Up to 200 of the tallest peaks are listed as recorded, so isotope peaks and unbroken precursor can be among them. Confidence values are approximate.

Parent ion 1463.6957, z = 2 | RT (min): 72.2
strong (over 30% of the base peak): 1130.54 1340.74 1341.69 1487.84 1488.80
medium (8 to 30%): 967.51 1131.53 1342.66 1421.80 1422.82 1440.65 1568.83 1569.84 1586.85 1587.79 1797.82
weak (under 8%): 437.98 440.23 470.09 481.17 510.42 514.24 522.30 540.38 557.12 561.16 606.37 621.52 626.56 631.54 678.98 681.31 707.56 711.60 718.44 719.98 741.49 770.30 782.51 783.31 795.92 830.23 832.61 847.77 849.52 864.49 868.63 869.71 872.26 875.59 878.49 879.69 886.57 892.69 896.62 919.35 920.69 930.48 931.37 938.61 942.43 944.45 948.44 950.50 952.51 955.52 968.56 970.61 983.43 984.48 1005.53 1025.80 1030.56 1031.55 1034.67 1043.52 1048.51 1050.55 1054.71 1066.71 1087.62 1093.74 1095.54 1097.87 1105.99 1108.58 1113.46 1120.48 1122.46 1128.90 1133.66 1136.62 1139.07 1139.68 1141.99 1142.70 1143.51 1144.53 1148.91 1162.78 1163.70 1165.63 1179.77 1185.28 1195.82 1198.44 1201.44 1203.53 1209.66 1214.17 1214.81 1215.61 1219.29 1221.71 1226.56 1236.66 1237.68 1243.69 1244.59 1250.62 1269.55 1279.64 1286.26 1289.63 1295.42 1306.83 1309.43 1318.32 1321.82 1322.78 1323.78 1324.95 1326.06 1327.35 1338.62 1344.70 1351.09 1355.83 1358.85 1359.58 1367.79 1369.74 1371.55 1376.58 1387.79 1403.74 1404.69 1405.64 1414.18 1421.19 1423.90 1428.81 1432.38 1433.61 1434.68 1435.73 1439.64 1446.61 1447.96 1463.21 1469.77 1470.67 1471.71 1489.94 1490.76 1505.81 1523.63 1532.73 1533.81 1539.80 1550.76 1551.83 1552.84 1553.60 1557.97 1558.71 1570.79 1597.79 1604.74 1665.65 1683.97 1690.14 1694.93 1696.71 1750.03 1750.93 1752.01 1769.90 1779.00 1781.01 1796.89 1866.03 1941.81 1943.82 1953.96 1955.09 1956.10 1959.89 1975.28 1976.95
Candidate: ELITTVNDSGM(ox)YVFPIYANTDFQSGK
Posterior probability: 0.90
Calculated monoisotopic mass: 2925.3742 Da
Precursor mass error: +0.9 ppm
Explained intensity: 53%
Bonds covered: 10 of 25
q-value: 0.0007
Precursor neutral mass: 2925.377 Da
Residues the ladder does not order: E1-I3, T4-S9, G10-M11, Y12-V13, T20-K26
Marked peaks:
mz,ion
1340.74,y12
1341.69,y12 isotope
1487.84,y13
1130.54,y10
1488.80,y13 isotope
1131.53,y10 isotope
1586.85,y14 or b14
967.51,y9
1421.80,b13-H2O
1422.82,b13-H2O isotope
1568.83,b14-H2O or y14-H2O
1797.82,b16 isotope
1750.03,y15
1470.67,y13-NH3
1796.89,b16
1439.64,b13
896.62,y8
1286.26,y23++
968.56,y9 isotope
1955.09,y17 isotope
1959.89,b17
782.51,y7
1243.69,y11
1953.96,y17
1750.93,y15 isotope
1471.71,y13-NH3 isotope
1244.59,y11 isotope

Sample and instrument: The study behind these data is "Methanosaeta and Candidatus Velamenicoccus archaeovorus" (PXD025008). The sample: run type: fraction series; organism: Methanosaeta and Candidatus Velamenicoccus archaeovorus (enrichment culture); material: cells; medium: methanogenic medium with limonene as carbon source; extract: 10 000 S pellet (10kS cells); fraction: gel slice 01. The proteins were cleaved with trypsin. The instrument in this experiment was LTQ Orbitrap Velos; ions were fragmented by CID. The fragment scans are low resolution (about ±0.5 m/z).